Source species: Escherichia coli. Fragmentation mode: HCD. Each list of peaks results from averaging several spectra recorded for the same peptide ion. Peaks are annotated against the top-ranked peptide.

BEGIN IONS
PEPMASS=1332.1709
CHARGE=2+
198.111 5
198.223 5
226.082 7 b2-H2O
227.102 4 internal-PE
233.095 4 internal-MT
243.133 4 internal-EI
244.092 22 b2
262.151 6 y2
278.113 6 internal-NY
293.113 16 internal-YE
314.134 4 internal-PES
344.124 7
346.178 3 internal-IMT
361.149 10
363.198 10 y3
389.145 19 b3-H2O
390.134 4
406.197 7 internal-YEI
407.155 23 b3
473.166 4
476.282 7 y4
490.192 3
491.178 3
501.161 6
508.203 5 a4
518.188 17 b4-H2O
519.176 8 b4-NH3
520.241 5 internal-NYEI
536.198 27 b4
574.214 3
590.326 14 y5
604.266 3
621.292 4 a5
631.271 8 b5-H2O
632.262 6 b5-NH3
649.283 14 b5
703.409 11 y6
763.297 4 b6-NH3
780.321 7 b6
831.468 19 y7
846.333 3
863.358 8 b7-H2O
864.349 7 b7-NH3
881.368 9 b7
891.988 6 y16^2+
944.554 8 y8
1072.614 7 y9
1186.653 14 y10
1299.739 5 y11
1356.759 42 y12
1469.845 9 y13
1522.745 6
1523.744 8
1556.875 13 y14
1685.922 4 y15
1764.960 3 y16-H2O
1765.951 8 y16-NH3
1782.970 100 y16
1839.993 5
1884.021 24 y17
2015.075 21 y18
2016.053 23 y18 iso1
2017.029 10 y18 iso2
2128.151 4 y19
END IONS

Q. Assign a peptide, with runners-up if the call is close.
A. ENYEIMTPESIGLNQIQLNLTSR
Confidence: 99%

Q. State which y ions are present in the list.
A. y2, y3, y4, y5, y6, y7, y8, y9, y10, y11, y12, y13, y14, y15, y16, y17, y18 and y19.

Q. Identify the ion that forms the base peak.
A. m/z 1782.970 = y16; the last 16 residues (PESIGLNQIQLNLTSR), charge 1+.